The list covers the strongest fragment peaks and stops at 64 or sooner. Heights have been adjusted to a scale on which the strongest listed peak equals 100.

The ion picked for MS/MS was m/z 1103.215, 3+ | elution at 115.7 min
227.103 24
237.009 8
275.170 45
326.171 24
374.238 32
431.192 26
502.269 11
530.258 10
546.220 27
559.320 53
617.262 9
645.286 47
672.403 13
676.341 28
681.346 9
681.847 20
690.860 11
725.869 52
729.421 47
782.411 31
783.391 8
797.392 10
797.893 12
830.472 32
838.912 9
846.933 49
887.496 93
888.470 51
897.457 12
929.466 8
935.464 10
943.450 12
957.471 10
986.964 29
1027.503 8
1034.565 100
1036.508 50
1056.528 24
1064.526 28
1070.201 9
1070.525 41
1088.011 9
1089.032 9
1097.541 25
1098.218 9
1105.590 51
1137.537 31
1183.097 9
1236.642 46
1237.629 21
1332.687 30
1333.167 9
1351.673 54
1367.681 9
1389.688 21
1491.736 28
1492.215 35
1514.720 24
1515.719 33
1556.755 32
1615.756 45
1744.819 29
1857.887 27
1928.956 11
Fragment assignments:
- int(PE), 227.103
- y3, 275.170
- b3, 326.171
- y4, 374.238
- int(PEGF), 431.192
- a5, 502.269
- b5, 530.258
- int(PEGFD), 546.220
- y6, 559.320
- b6, 645.286
- y7, 672.403
- y14++, 676.341
- b13-H2O++, 681.346
- b13-NH3++, 681.847
- b14++, 725.869
- y8, 729.421
- b15++, 782.411
- y9, 830.472
- b16++, 846.933
- y10, 887.496
- b17++, 897.457
- y18++, 929.466
- b9, 943.450
- b19-H2O++, 1027.503
- y11, 1034.565
- b19++, 1036.508
- b10, 1056.528
- precursor-NH3+++, 1097.541
- y12, 1105.590
- b21++, 1137.537
- y23++, 1183.097
- y13, 1236.642
- y14, 1351.673
- y27++, 1389.688
- y29++, 1491.736
- y15, 1514.720
- y15 isotope, 1515.719
- y16, 1615.756
- y17, 1744.819
- y18, 1857.887
- y19, 1928.956
Ranking:
* VPEGFDANLIVSHALETYDMAFGTGLGQVAGK	99%
Theoretical neutral mass: 3306.6231 Da; Cleavages seen: 21 of 31; Protein's organism: Paracoccus denitrificans; Order taken from the database: V1-E3, G4-F5, A7-L9, V11-H13, G27-Q28, A30-K32

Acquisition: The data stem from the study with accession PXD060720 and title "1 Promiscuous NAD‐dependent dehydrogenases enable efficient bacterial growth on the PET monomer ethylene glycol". Sample species: Paracoccus denitrificans SD1. Sample conditions: material: cells. Protease for the digest: trypsin. Note that the data were acquired on Orbitrap Exploris 480 with HCD fragmentation.